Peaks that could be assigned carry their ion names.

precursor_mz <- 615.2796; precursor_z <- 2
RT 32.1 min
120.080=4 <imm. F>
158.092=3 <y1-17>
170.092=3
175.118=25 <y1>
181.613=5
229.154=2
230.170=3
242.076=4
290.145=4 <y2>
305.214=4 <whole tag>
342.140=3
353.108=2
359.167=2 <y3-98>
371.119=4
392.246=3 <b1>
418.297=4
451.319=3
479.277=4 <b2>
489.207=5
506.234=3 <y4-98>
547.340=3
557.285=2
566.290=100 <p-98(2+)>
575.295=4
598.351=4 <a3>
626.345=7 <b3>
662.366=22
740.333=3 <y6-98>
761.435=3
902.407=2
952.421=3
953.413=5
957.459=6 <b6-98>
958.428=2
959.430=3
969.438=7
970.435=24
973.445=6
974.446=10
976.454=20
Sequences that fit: {"(tmtpro)-SSFFS(ph)DR": "99%"}
Calculated monoisotopic mass: 1228.5450 Da | Precursor error: -0.3 ppm | Intensity explained: 53% | Backbone bonds with an ion: 5 of 6 | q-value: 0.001 | Protein: ATP-dependent RNA helicase DDX3X (DDX3X, O00571) | Position in protein: 82-88 | Species: Homo sapiens | Residues whose order the peaks leave open: F4-S5

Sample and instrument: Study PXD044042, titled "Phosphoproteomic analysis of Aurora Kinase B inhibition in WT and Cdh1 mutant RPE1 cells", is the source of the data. The sample analysed here came from Homo sapiens. Recorded for this sample: strain: RPE1; material: cells; tmt mix: wild type and Cdh1 mutant, barasertib and untreated. Digestion: trypsin. Run on Orbitrap Eclipse, fragmented with HCD.